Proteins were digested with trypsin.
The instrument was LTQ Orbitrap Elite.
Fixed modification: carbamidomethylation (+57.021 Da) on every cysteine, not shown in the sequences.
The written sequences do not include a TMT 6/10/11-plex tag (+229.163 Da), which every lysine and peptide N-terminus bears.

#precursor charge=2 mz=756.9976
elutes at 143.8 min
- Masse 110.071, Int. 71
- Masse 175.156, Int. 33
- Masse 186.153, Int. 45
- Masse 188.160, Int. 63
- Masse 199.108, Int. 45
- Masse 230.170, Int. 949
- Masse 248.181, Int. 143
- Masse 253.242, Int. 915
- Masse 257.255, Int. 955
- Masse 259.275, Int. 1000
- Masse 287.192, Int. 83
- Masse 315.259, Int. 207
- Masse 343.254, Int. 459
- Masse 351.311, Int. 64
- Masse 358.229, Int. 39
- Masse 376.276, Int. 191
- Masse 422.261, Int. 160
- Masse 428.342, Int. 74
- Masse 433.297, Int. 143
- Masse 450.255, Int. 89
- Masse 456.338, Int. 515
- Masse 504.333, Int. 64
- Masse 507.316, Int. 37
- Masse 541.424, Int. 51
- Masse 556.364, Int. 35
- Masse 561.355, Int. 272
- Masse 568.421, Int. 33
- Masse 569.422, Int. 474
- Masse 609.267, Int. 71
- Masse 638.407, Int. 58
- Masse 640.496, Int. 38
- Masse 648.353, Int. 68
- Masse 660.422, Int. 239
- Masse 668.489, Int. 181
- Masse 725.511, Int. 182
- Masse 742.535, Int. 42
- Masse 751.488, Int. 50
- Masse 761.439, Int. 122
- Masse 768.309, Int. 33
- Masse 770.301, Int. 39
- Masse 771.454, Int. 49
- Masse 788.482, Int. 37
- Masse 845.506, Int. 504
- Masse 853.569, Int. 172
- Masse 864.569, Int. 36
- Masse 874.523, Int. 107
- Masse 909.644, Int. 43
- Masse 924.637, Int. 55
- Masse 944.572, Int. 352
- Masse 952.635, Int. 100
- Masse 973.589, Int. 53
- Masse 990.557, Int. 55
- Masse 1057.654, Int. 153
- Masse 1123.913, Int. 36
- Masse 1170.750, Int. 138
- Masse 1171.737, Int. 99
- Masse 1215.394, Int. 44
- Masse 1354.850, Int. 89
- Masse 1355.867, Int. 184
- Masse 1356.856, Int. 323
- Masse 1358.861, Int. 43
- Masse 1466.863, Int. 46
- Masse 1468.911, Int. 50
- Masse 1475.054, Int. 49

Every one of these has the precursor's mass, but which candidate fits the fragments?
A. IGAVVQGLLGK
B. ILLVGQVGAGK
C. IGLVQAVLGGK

Answer: B (ILLVGQVGAGK). Matches (b and y ions) = 4 for A, 17 for B and 4 for C.

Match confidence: 0.98
Peak annotations:
376.276 → y1
433.297 → y2
504.333 → y3
561.355 → y4
660.422 → y5
788.482 → y6
845.506 → y7
944.572 → y8
1057.654 → y9
1170.750 → y10
343.254 → b1
456.338 → b2
569.422 → b3
668.489 → b4
725.511 → b5
853.569 → b6
952.635 → b7
771.454 → y6-NH3
315.259 → a1
428.342 → a2
541.424 → a3
640.496 → a4
924.637 → a7
230.170 → cleaved tag